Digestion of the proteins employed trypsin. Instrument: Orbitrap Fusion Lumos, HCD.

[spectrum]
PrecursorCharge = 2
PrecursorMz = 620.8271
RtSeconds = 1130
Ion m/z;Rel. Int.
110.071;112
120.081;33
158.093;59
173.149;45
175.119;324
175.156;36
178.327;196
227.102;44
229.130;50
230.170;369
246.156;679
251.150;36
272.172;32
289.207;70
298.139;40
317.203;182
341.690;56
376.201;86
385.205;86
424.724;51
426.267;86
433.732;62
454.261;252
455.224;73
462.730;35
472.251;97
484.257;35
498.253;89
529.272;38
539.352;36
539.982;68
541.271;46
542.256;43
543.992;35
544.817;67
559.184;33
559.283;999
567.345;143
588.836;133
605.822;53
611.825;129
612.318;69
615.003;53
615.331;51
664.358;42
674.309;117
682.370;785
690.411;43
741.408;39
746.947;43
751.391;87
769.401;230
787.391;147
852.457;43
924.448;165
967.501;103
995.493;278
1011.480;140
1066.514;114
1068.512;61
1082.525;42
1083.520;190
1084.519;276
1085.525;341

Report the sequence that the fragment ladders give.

Precursor m/z = 620.8271, charge = 2+, neutral mass = 1239.640 Da.

The y-ion series, read from the C-terminus, with a start of 19.018 (water plus a proton):
y1 175.119: +156.101 = R
y2 246.156: +71.037 = A
y4 472.251: +226.095 = maybe E + P; order not shown
y5 559.283: +87.032 = S
y6 674.309: +115.026 = D
y7 787.391: +113.082 = L/I
y8 924.448: +137.057 = H
Interval from the last y ion to the full peptide (MH+): 316.20 = S with the terminal +229.16

From the N-terminus, the b series, with one proton (1.007) as its origin:
b1 317.203: +316.196 = S with the terminal +229.16
b2 454.261: +137.058 = H
b3 567.345: +113.084 = L/I
b4 682.370: +115.025 = D
b5 769.401: +87.031 = S
b7 995.493: +226.092 = maybe E + P; order not shown
What remains between the final b ion and the whole peptide (MH+, less water)? 227.14 = maybe A + R, or L/I + N, or Q + V; order not shown

Putting the steps together: [+229.1629]-SHLDS<gap 226.092>AR. This is not a full sequence. Mass does not tell L from I, so L stands for either.

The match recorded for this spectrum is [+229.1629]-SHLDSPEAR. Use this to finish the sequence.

226.092 Da is PE, whose residues add up to 226.095.
Calculated mass 1239.641 Da; observed 1239.640 Da.

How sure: 0.99
Ion assignments: imm(H) = 110.071; y1-NH3 = 158.093; y1 = 175.119; internal-PE = 227.102; y2-NH3 = 229.130; tag ion = 230.170; y2 = 246.156; internal-HL = 251.150; a1 = 289.207; internal-PEA = 298.139; b1 = 317.203; b4(2+) = 341.690; b5-H2O(2+) = 376.201; b5(2+) = 385.205; b6-H2O(2+) = 424.724; a2 = 426.267; b6(2+) = 433.732; b2 = 454.261; y4-NH3 = 455.224; y8(2+) = 462.730; y4 = 472.251; b7(2+) = 498.253; a3 = 539.352; y5-H2O = 541.271; y5-NH3 = 542.256; y5 = 559.283; b3 = 567.345; precursor-H2O(2+) = 611.825; precursor-NH3(2+) = 612.318; b4-H2O = 664.358; y6 = 674.309; b4 = 682.370; a5 = 741.408; b5-H2O = 751.391; b5 = 769.401; y7 = 787.391; y8 = 924.448; a7 = 967.501; b7 = 995.493